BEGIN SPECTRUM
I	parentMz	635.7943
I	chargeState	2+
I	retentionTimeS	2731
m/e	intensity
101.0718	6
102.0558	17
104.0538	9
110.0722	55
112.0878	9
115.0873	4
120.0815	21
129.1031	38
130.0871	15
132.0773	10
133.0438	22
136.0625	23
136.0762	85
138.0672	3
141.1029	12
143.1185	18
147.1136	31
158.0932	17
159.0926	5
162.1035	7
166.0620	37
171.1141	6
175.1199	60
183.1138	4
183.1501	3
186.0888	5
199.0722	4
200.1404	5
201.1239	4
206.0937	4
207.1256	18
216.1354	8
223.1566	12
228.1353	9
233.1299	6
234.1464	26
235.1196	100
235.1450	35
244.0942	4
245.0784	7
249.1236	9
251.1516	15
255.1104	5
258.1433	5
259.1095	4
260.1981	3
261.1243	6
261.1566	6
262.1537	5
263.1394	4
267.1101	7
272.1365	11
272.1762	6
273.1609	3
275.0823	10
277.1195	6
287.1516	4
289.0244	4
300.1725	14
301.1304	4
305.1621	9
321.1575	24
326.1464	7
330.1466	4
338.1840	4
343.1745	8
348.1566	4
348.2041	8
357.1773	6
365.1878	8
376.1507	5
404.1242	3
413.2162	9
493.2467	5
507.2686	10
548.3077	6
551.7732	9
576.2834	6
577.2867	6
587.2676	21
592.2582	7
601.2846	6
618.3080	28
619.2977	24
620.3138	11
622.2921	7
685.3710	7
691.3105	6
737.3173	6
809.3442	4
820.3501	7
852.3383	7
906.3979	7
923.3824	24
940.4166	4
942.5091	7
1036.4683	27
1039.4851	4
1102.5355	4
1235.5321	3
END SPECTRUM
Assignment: PHLADDEQMSK (near certain, 99%)
Modified residues: none; Formula: C52H83N15O20S; Theoretical neutral mass: 1269.5660 Da; Precursor error: +6.4 ppm; Intensity explained: 36%; Backbone bonds with an ion: 10 of 10; Source protein: acetyl-CoA C-acyltransferase (POT1, A0A1D8PRL6)
Annotation:
235.1196 b2
110.0722 imm(H)
129.1031 y1-H2O
147.1136 y1
1036.4683 y9
234.1464 y2
923.3824 y8
587.2676 y10 2+
207.1256 a2
102.0558 imm(E)
130.0871 y1-NH3
104.0538 imm(M)
348.2041 b3
365.1878 y3
216.1354 y2-H2O
906.3979 b8
622.2921 y5
852.3383 y7
737.3173 y6
101.0718 imm(Q)
493.2467 y4
348.1566 y3-NH3

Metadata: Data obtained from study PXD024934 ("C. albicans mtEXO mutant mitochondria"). The specimen is from Candida albicans. Sample details: material: isolated mitochondria; extract: FASP trypsin digest. Digest: trypsin. Fragmentation: HCD; instrument: LTQ Orbitrap Elite.